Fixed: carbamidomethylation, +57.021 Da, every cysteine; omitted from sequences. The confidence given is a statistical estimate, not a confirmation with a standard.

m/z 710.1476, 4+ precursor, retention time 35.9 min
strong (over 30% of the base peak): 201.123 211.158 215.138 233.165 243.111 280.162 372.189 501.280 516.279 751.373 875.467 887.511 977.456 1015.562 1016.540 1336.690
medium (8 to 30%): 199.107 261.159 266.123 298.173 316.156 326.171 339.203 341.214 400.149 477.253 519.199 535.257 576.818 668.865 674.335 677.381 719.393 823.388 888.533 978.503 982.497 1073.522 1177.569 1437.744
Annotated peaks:
201.123,b2
266.123,int(HGA)
280.162,int(PIS-H2O)
298.173,int(PIS)
339.203,int(GAPL)
516.279,b5-H2O
576.818,y12++
668.865,y14++
677.381,y7
719.393,y15++
887.511,y9
1015.562,y11
1437.744,y15
Peptide: LSSVFIETPISLITPSHGAPLSLGSSVK 0.90
Elemental formula: C129H213N31O40
Calculated monoisotopic mass: 2836.5586 Da
Error: +0.9 ppm
Backbone bonds with an ion: 7 of 27
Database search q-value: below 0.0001

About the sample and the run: Material from Mus musculus was analysed. The enzyme used for digestion was trypsin. The instrument was LTQ Orbitrap Velos.